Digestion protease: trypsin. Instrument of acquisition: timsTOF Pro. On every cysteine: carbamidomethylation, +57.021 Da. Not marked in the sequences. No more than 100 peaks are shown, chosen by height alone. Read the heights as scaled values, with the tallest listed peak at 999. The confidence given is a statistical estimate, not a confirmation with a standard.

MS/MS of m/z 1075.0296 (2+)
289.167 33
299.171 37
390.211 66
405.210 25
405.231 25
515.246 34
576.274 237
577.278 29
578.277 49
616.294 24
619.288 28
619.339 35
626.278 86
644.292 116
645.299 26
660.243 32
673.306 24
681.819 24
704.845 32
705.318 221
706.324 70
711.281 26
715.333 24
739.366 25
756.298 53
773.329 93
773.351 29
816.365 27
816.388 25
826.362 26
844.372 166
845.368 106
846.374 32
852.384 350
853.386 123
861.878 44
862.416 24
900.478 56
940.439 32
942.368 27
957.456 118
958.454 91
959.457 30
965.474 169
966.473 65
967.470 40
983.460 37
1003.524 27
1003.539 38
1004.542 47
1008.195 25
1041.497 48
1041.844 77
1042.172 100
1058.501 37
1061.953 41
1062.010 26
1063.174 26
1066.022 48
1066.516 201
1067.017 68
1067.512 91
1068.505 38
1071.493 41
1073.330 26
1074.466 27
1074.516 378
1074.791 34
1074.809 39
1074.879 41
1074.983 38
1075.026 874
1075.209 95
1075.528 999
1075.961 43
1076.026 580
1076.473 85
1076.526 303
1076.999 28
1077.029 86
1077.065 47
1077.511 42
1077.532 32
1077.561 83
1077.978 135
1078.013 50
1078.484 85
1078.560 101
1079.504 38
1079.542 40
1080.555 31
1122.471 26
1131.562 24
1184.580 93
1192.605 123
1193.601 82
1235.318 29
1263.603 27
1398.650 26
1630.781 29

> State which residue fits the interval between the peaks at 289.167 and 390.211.
The residue mass of threonine (T) is 101.048, which matches the gap of 101.044.

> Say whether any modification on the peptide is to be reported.
No modifications to list.

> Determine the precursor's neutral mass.
With 1.00728 as the proton mass, (m/z − 1.00728) × 2 = 2148.045 Da.

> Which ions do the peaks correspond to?
y2 +NR 289.167, y3 +T 390.211, y5 +GE 576.274, y6 +E 705.318, y7 +F 852.384, y8 +L 965.474, y9 +L 1078.560, y10 +N 1192.605, b3 +LAN 299.171, b5 +SE 515.246, b6 +E 644.292, b7 +E 773.329, b8 +A 844.372, b9 +L 957.456, b10 +N 1071.493, b11 +L 1184.580, b15 1630.781, b6-H2O 626.278, b7-NH3 756.298, b8-H2O 826.362, b9-NH3 940.439, a6 616.294, prec-H2O^2+ 1066.022, prec-NH3^2+ 1066.516, prec^2+ 1075.026, y5 M+1 577.278, b6 M+1 645.299, y6 M+1 706.324, b8 M+1 845.368, b8 M+2 846.374, y7 M+1 853.386, b9 M+1 958.454, b9 M+2 959.457, y8 M+1 966.473, y8 M+2 967.470, prec-NH3^2+ M+1 1067.017, prec-NH3^2+ M+2 1067.512, prec^2+ M+1 1075.528, prec^2+ M+2 1076.026, prec^2+ M+3 1076.526, y10 M+1 1193.601

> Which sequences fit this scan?
LANSEEEALNLLFEGETNR
Probability: 99%

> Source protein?
Kinesin-like protein (EDS130_LOCUS8042, A0A816CKG9, Adineta ricciae), residues 187 to 205; the same sequence is also encoded elsewhere (other genes: 13).

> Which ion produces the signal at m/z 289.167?
The signal at m/z 289.167 is annotated y2: the last 2 residues (NR), charge 1+.

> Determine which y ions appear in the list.
y2, y3, y5, y6, y7, y8, y9 and y10.